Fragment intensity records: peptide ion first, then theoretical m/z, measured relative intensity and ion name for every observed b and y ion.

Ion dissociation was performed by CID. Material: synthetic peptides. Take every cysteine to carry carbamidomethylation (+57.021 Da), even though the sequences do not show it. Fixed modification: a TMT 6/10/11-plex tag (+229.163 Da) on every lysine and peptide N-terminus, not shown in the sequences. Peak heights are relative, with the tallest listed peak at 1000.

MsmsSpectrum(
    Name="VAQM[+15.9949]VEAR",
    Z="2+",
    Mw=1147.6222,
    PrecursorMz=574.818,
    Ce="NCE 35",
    peak_list=[(175.119, 120, "y1"), (246.156, 1000, "y2"), (329.239, 210, "b1"), (375.199, 30, "y3"), (400.276, 100, "b2"), (410.703, 40, "y7++"), (474.267, 60, "y4"), (528.334, 150, "b3"), (621.302, 20, "y5"), (675.370, 90, "b4"), (749.361, 60, "y6"), (774.438, 100, "b5"), (820.398, 190, "y7"), (903.481, 670, "b6"), (974.518, 120, "b7")]
)

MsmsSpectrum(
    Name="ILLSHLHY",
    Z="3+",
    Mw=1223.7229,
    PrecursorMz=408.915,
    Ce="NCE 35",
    peak_list=[(182.081, 270, "y1"), (319.140, 150, "y2"), (343.254, 200, "b1"), (385.203, 70, "y6++"), (397.260, 250, "b5++"), (432.224, 130, "y3"), (441.745, 30, "y7++"), (453.802, 170, "b6++"), (456.338, 590, "b2"), (522.332, 1000, "b7++"), (569.283, 460, "y4"), (656.315, 430, "y5"), (769.399, 20, "y6"), (793.513, 40, "b5"), (906.597, 150, "b6")]
)

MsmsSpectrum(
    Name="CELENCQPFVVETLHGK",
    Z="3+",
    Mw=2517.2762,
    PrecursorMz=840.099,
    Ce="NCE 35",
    peak_list=[(433.297, 30, "y2"), (519.243, 160, "b2"), (556.337, 20, "y8++"), (629.871, 20, "y9++"), (632.328, 110, "b3"), (683.440, 20, "y4"), (742.427, 30, "y11++"), (761.370, 40, "b4"), (822.443, 70, "y12++"), (875.413, 160, "b5"), (913.530, 290, "y6"), (943.985, 40, "y14++"), (1000.527, 70, "y15++"), (1012.599, 360, "y7"), (1035.444, 150, "b6"), (1043.500, 200, "b15++"), (1065.049, 30, "y16++"), (1111.667, 100, "y8"), (1163.502, 1000, "b7"), (1258.736, 30, "y9"), (1260.555, 10, "b8"), (1355.788, 140, "y10"), (1407.623, 80, "b9"), (1506.692, 140, "b10"), (1605.760, 60, "b11"), (1734.803, 40, "b12"), (1835.851, 20, "b13"), (1948.935, 70, "b14")]
)

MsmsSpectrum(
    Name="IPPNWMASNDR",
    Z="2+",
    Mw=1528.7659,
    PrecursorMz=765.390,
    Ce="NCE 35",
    peak_list=[(343.254, 310, "b1"), (491.221, 20, "y4"), (545.740, 30, "y9++"), (562.258, 30, "y5"), (594.267, 550, "y10++"), (651.403, 30, "b4"), (693.298, 40, "y6"), (837.482, 20, "b5"), (879.378, 30, "y7"), (968.523, 30, "b6"), (993.421, 30, "y8"), (1039.560, 30, "b7"), (1090.474, 40, "y9"), (1126.592, 10, "b8"), (1187.526, 1000, "y10"), (1355.661, 70, "b10")]
)

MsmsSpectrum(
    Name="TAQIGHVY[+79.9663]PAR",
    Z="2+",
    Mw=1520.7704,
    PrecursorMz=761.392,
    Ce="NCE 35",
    peak_list=[(331.218, 190, "b1"), (343.209, 510, "y3"), (402.255, 210, "b2"), (411.687, 50, "y6++"), (419.243, 230, "b6++"), (440.197, 30, "y7++"), (468.777, 140, "b7++"), (530.314, 760, "b3"), (560.769, 240, "y9++"), (586.238, 550, "y4"), (590.292, 200, "b8++"), (596.287, 110, "y10++"), (638.818, 160, "b9++"), (643.398, 660, "b4"), (674.337, 210, "b10++"), (685.307, 480, "y5"), (700.419, 550, "b5"), (822.366, 440, "y6"), (837.478, 540, "b6"), (879.387, 1000, "y7"), (936.546, 630, "b7"), (992.471, 490, "y8"), (1120.530, 50, "y9"), (1179.576, 470, "b8"), (1191.567, 310, "y10"), (1276.629, 30, "b9"), (1347.666, 470, "b10")]
)